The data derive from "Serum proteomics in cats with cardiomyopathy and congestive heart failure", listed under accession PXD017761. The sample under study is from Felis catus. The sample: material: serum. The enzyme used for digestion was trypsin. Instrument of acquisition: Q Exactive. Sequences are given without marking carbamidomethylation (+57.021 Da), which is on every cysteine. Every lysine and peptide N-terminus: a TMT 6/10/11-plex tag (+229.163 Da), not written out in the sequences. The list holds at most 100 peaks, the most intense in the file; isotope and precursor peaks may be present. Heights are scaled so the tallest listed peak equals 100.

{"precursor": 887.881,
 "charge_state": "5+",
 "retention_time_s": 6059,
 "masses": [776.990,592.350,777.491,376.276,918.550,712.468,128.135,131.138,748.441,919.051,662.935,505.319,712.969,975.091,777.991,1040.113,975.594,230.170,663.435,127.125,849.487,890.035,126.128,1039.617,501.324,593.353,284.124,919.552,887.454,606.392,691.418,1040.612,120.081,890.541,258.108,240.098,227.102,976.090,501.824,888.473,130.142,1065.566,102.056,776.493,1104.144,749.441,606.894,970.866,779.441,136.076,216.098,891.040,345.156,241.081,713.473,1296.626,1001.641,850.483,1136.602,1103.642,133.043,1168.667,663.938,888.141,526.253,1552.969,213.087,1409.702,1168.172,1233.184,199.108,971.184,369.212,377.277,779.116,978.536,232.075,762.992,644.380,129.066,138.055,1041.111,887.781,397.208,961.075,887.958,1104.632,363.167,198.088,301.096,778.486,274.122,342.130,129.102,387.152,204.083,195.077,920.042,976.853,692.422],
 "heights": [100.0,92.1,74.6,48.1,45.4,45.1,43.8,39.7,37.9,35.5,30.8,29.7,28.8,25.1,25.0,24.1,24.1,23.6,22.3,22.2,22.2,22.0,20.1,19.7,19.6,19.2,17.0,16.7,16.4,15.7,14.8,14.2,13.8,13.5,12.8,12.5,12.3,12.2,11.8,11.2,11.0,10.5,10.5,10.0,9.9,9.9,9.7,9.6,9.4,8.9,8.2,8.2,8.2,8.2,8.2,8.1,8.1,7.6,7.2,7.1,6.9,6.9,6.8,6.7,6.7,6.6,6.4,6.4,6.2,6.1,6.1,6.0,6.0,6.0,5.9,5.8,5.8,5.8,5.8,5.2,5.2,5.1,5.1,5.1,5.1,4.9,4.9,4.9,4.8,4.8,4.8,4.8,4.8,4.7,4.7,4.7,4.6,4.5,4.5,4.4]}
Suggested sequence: DTVVKPLLVEPEGIEQEETFNTVLCASETGVSEK [0.90]
Mods: only the fixed ones
Chemical formula: C186[13C]12H323N42[15N]3O66S
Calculated monoisotopic mass: 4434.3336 Da
Bond coverage: 23 of 33
Neutral mass: 4434.369 Da
Residues the ladder does not order: D1-V4, P6-L7, P11-E12, E18-V23
Peak assignments: imm(E) (102.056) | imm(F) (120.081) | tag reporter (126.128) | tag reporter (127.125) | tag reporter (128.135) | tag reporter (130.142) | tag reporter (131.138) | imm(C(cam)) (133.043) | internal-NT-H2O (198.088) | internal-EP-CO (199.108) | internal-NT (216.098) | internal-EP (227.102) | tag ion (230.170) | internal-CA (232.075) | internal-EQ-H2O (240.098) | internal-EQ (258.108) | internal-LC (274.122) | internal-PEG (284.124) | internal-TFN-H2O (345.156) | internal-TFN (363.167) | y1 (376.276) | y1 iso1 (377.277) | internal-EQE (387.152) | internal-PEGI (397.208) | b5^2 (501.324) | b5^2 iso1 (501.824) | y2 (505.319) | internal-PEGIE (526.253) | y3 (592.350) | y3 iso1 (593.353) | b7^2 (606.392) | b7^2 iso1 (606.894) | b4 (644.380) | b8^2 (662.935) | b8^2 iso1 (663.435) | b8^2 iso2 (663.938) | y4 (691.418) | y4 iso1 (692.422) | b9^2 (712.468) | b9^2 iso1 (712.969) | b9^2 iso2 (713.473) | y5 (748.441) | y5 iso1 (749.441) | b10^2 (776.990) | b10^2 iso1 (777.491) | b10^2 iso2 (777.991) | b10^2 iso3 (778.486) | y6 (849.487) | y6 iso1 (850.483) | b12^2 (890.035) | b12^2 iso1 (890.541) | b12^2 iso2 (891.040) | b13^2 (918.550) | b13^2 iso1 (919.051) | b13^2 iso2 (919.552) | b14^2 (975.091) | b14^2 iso1 (975.594) | b14^2 iso2 (976.090) | y7 (978.536) | b5 (1001.641) | b15^2 (1039.617) | b15^2 iso1 (1040.113) | b15^2 iso2 (1040.612) | b15^2 iso3 (1041.111) | y8 (1065.566) | b16^2 (1103.642) | b16^2 iso1 (1104.144) | y9 (1136.602) | b17^2 (1168.172) | b17^2 iso1 (1168.667) | y10 (1296.626) | y11 (1409.702) | b10 (1552.969)